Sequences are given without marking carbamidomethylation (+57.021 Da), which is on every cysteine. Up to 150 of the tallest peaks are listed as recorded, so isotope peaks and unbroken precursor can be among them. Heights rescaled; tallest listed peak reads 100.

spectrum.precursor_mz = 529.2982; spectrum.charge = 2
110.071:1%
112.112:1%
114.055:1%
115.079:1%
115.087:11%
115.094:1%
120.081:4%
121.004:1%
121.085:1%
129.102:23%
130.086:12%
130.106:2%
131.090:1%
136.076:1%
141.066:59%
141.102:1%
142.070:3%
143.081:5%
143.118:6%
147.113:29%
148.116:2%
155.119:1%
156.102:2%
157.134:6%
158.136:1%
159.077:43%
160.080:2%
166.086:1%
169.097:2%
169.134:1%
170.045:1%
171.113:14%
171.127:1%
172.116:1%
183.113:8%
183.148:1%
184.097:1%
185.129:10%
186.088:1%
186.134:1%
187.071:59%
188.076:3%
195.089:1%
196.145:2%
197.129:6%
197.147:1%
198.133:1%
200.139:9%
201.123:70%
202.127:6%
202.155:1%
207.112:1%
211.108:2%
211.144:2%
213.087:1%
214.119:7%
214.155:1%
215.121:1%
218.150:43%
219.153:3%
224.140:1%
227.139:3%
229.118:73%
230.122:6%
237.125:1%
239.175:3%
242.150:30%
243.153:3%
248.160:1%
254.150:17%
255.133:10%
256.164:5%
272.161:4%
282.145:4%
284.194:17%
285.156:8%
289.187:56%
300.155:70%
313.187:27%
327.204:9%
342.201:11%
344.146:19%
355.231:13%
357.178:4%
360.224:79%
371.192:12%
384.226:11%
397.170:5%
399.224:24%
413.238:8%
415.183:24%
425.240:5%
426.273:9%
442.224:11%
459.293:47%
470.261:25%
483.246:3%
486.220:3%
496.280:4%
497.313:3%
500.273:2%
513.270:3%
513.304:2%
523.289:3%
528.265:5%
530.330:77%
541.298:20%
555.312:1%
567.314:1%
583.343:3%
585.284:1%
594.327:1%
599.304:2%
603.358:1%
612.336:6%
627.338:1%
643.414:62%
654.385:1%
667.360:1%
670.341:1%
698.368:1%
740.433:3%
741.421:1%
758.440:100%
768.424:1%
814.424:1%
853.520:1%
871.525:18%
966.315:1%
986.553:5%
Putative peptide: ADIDLAVAAAK
Reliability: 99%
Modified residues: none; Formula: C46H80N12O16; Calculated mass: 1056.5815 Da; Mass error: +0.3 ppm; Bond coverage: 9 of 10; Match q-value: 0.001; Stretches of unproven order: L5-A6
Fragment assignments:
internal AA-CO 115.087
y1-H2O 129.102
y1-NH3 130.086
y1-H2O M+1 130.106
y1-NH3 M+1 131.090
internal AA 143.081
internal AV-CO 143.118
y1 147.113
y1 M+1 148.116
internal LA-CO 157.134
internal LA-CO M+1 158.136
a2 159.077
a2 M+1 160.080
internal AV 171.113
internal AV M+1 172.116
internal LA 185.129
internal LA M+1 186.134
b2 187.071
b2 M+1 188.076
y2-H2O 200.139
y2-NH3 201.123
y2-NH3 M+1 202.127
internal AAA 214.119
internal AAA M+1 215.121
y2 218.150
y2 M+1 219.153
internal DI 229.118
internal DI M+1 230.122
internal AVA 242.150
internal AVA M+1 243.153
a3 272.161
b3-H2O 282.145
y3 289.187
b3 300.155
internal AVAA 313.187
internal IDL 342.201
internal DID 344.146
y4 360.224
b4-H2O 397.170
internal DLAV 399.224
internal IDLA 413.238
b4 415.183
y5 459.293
y6-NH3 513.304
b6 599.304
y7 643.414
b7 698.368
y8-H2O 740.433
y8-NH3 741.421
y8 758.440
y9-H2O 853.520
y9 871.525
y10 986.553

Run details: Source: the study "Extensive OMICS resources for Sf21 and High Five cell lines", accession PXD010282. The study covers Spodoptera frugiperda and Trichoplusia ni. The sample: strain: Sf21; material: cells; extract: tryptic peptides, high pH reversed-phase prefractionated; method: MaxQuant Andromeda peak list, HCD FTMS. The proteins were cleaved with trypsin. These are deconvoluted peaks, so an ion of higher charge, the precursor included, can appear at its 1+ m/z.